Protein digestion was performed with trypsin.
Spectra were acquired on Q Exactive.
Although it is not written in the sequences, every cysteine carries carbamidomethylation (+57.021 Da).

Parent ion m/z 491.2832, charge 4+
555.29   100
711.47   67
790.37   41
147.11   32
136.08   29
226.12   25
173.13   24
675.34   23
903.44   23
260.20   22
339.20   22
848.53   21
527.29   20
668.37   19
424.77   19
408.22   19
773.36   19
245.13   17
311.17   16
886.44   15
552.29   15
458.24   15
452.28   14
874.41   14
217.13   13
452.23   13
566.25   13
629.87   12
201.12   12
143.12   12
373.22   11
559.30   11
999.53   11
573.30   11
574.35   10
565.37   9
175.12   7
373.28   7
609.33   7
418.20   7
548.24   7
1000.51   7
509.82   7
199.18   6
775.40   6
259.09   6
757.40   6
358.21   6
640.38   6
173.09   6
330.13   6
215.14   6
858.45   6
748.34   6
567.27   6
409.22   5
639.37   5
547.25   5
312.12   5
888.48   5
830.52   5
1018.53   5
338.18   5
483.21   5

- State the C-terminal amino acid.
  That is lysine (K).

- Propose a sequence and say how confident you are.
  EAKPFIEEAVHPQIIIK
Match probability: 99%

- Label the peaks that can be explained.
  y1 at 147.11, a2 at 173.09, y2 at 260.20, b3-H2O at 311.17, internal-EEA-H2O at 312.12, internal-EEA at 330.13, internal-PQI at 339.20, internal-PFI at 358.21, internal-KPF at 373.22, y3 at 373.28, b7++ at 408.22, y7++ at 424.77, internal-PQII at 452.28, y9++ at 509.82, b5-H2O at 555.29, internal-PQIII at 565.37, b5 at 573.30, y10++ at 574.35, y11-H2O++ at 629.87, b6-H2O at 668.37, y6 at 711.47, y7 at 848.53

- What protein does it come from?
  T-complex protein 1 subunit eta (MEDL_37744, A0A8S3SY81), residues 106 to 122; the same sequence is also encoded elsewhere (other genes: 2).

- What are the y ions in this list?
  y1, y2, y3, y6, y7, y9 and y10.

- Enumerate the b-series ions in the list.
  b5 and b7.